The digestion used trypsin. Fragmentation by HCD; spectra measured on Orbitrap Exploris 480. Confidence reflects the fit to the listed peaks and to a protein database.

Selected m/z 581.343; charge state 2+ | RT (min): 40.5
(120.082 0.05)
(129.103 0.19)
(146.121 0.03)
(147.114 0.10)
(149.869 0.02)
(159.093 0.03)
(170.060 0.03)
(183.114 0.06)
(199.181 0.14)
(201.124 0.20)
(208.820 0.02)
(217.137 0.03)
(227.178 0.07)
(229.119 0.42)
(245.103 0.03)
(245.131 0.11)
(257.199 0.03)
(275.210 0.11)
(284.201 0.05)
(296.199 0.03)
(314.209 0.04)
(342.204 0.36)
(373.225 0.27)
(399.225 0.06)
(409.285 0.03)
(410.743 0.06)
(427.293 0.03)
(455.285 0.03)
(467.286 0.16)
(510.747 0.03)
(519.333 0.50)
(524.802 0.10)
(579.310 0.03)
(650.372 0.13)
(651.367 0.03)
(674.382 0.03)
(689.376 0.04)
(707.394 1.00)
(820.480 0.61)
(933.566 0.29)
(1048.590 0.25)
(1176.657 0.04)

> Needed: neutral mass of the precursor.
It comes to 1160.671 Da, via (m/z − 1.00728) × 2.

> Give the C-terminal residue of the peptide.
Lysine, i.e. K.

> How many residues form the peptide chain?
Number of residues: 10.

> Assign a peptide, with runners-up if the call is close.
  LDLLGMPFKK - confident

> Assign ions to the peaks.
120.082,immonium F
129.103,y1-H2O
147.114,y1
199.181,internal LL-CO
201.124,a2
217.137,internal PF-CO
227.178,internal LL
229.119,b2
245.131,internal PF
257.199,y2-H2O
275.210,y2
284.201,internal LLG
314.209,a3
342.204,b3
373.225,internal PFK
399.225,internal DLLG
410.743,y7²⁺
427.293,a4
455.285,b4
467.286,y8²⁺
519.333,y4
524.802,y9²⁺
650.372,y5
707.394,y6
820.480,y7
933.566,y8
1048.590,y9

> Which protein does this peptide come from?
Large ribosomal subunit protein uL5 (rplE, A0A4P6HML8, Solidesulfovibrio carbinolicus), residues 170 to 179.

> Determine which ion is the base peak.
That peak, m/z 707.394, is y6: the last 6 residues (GMPFKK), charge 1+.

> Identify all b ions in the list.
b2, b3 and b4.

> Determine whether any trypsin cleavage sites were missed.
Yes: after K9 (1 in all).